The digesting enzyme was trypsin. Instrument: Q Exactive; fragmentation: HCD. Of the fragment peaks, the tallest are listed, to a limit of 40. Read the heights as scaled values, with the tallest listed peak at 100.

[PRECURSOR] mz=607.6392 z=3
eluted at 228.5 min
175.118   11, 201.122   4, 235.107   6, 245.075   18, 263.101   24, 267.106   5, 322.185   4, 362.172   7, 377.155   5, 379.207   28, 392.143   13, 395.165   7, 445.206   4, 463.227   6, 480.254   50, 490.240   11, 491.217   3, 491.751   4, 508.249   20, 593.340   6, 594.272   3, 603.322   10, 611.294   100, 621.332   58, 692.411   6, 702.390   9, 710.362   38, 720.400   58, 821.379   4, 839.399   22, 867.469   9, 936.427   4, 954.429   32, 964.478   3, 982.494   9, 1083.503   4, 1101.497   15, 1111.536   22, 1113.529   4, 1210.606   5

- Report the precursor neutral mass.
  The m/z less the proton mass (1.00728), all multiplied by 3, is 1819.896 Da.

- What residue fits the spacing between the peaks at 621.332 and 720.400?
  The gap is 99.068, which matches valine (V), residue mass 99.068.

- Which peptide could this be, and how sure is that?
  EHGALLVFDEVMTGFR (0.99)

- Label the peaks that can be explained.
  - y1, 175.12
- internal-FD-CO, 235.11
- internal-DE, 245.08
- internal-FD, 263.10
- b2, 267.11
- y2, 322.19
- internal-VFD, 362.17
- b4-H2O, 377.16
- y3, 379.21
- internal-FDE, 392.14
- b4, 395.17
- y4-NH3, 463.23
- y4, 480.25
- b5-H2O, 490.24
- b9++, 491.75
- b5, 508.25
- a6, 593.34
- y5-NH3, 594.27
- b6-H2O, 603.32
- y5, 611.29
- b6, 621.33
- b7-H2O, 702.39
- y6, 710.36
- b7, 720.40
- y7, 839.40
- b8, 867.47
- y8-H2O, 936.43
- y8, 954.43
- b9-H2O, 964.48
- b9, 982.49
- y9, 1101.50
- b10, 1111.54
- b11, 1210.61

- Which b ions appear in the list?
  b2, b4, b5, b6, b7, b8, b9, b10 and b11.